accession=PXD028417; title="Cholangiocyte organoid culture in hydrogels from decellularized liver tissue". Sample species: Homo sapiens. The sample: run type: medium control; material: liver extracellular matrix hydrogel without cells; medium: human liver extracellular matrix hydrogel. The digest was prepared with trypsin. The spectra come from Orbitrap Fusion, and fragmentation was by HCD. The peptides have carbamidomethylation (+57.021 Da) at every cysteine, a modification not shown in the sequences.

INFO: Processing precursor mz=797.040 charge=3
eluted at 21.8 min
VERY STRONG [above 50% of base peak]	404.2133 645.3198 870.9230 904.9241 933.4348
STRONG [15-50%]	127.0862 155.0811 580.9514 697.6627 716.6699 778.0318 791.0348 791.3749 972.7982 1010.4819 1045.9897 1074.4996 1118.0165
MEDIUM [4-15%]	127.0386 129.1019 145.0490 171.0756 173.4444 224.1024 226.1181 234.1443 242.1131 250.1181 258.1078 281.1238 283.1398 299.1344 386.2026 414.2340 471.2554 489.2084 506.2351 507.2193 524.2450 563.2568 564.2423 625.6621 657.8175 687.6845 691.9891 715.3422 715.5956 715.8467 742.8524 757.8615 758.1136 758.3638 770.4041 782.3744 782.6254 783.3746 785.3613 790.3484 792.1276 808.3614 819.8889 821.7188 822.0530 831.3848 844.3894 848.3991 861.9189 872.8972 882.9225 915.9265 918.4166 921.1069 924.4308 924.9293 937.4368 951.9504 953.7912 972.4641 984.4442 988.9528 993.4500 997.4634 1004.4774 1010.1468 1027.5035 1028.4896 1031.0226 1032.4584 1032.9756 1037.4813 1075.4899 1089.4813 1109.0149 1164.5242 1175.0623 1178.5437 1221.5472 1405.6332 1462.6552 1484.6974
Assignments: a2 at 127.0862 | y1-H2O at 129.1019 | b2 at 155.0811 | int. GP[Oxidation] at 171.0756 | b3-H2O at 224.1024 | int. PQ at 226.1181 | y2 at 234.1443 | b3 at 242.1131 | int. P[Oxidation]GS at 258.1078 | b4-H2O at 281.1238 | int. GPQ at 283.1398 | b4 at 299.1344 | y4-H2O at 386.2026 | y4 at 404.2133 | b6-H2O at 506.2351 | b6-NH3 at 507.2193 | b6 at 524.2450 | b7-H2O at 563.2568 | b7-NH3 at 564.2423 | y7 at 645.3198 | y14++ at 657.8175 | y24+++ at 716.6699 | y16++ at 742.8524 | y26+++ at 778.0318 | y17-H2O++ at 782.3744 | b10-H2O at 790.3484 | prec-H2O+++ at 791.0348 | y17++ at 791.3749 | b10 at 808.3614 | y18++ at 819.8889 | y9 at 831.3848 | y19++ at 848.3991 | b20++ at 872.8972 | y20++ at 904.9241 | y10 at 918.4166 | y21-H2O++ at 924.4308 | y21-NH3++ at 924.9293 | y21++ at 933.4348 | b23-H2O++ at 984.4442 | y22-NH3++ at 988.9528 | b23++ at 993.4500 | y22++ at 997.4634 | y11 at 1032.4584 | y23-NH3++ at 1037.4813 | y23++ at 1045.9897 | y24++ at 1074.4996 | y12 at 1089.4813 | y25-H2O++ at 1109.0149 | y25++ at 1118.0165 | y16 at 1484.6974
Rank 1: GPSGPQGP[Oxidation]GGPP[Oxidation]GPKGNSGEP[Oxidation]GAP[Oxidation]GSK
Confidence in the match: more likely than not
Close rivals: none